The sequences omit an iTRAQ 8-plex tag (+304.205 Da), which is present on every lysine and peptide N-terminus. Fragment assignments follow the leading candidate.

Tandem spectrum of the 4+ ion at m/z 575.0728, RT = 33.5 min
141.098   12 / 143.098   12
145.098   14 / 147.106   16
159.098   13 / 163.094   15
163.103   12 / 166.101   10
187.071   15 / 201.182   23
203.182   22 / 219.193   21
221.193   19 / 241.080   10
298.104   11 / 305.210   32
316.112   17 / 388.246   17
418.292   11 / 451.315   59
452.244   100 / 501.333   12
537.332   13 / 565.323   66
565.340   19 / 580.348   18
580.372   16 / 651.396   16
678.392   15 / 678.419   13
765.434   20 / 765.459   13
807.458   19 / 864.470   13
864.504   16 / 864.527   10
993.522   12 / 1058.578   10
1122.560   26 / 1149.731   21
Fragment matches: internal EG (187.071); internal EGE-H2O (298.104); whole tag (305.210); internal EGE (316.112); y1 (451.315); b1 (452.244); b2-CH4SO (501.333); a2 (537.332); b2 (565.340); y2 (580.372); y3 (651.396); b3 (678.419); y4 (765.434); b4 (807.458); b5 (864.470); y5 (864.504); b6 (993.522); b7 (1122.560)
Possible identities:
#1 M[+15.9949]LLEGEEVVIVNAEK - high, 99%
PTMs: oxidation on M1; Elemental formula: C87[13C]14H173N23[15N]2O32S; Theoretical neutral mass: 2296.2810 Da; Explained intensity: 53%; Bond coverage: 12 of 14; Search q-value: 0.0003; Neutral mass: 2296.262 Da

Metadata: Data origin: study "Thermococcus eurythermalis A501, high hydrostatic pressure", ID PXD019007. Sample organism: Thermococcus eurythermalis. Conditions of this sample: strain: A501; material: cells; medium: Thermococcales rich medium; genome: CP008887-CP008888. Cleaved with trypsin. Which instrument? TripleTOF 5600.